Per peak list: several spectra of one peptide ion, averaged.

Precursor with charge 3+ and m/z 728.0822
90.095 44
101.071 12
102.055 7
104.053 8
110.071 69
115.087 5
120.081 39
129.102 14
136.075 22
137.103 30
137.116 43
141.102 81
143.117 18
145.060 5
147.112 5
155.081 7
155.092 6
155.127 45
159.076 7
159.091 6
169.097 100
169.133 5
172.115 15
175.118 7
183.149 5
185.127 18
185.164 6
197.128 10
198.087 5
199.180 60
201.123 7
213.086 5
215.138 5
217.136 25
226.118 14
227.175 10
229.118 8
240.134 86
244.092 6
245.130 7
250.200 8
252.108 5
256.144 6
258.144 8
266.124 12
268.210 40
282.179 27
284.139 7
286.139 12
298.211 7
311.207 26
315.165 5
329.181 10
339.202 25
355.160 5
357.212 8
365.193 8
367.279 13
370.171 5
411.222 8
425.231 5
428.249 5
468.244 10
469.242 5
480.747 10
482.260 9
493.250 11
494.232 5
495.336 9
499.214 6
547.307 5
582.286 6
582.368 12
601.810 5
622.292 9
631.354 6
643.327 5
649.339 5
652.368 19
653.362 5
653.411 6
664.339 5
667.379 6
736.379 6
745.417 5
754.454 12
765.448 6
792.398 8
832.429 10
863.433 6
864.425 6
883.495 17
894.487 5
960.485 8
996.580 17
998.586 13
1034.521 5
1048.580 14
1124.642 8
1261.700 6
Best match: LIPAAVEGGLHQIETASGAVLK[+8.0142]
Estimated confidence: 0.99
Mods: a heavy SILAC label on K22
Formula: C91[13C]6H164N24[15N]2O30
Monoisotopic mass: 2181.2249 Da
Intensity explained: 41%
From protein: Alkyl hydroperoxide reductase subunit F (ahpF, P35340)
Location: 293-314
Ion assignments: immonium Q 101.07 | immonium E 102.06 | immonium H 110.07 | y1-H2O 137.12 | y1 155.13 | a2 199.18 | b2 227.18 | int PAA 240.13 | int EGG 244.09 | y2-H2O 250.20 | y2 268.21 | int IPA 282.18 | int VEG 286.14 | int SGAV 315.17 | int PAAV 339.20 | int GGLH 365.19 | y3 367.28 | int PAAVE 468.24 | int PAAVE isotope 469.24 | y5 495.34 | y6 582.37 | y12++ 631.35 | y7 653.41 | y8 754.45 | y9 883.50 | y18++ 894.49 | y10 996.58 | y11 1124.64 | y12 1261.70

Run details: Source organism: Escherichia coli. The fragments were produced by HCD.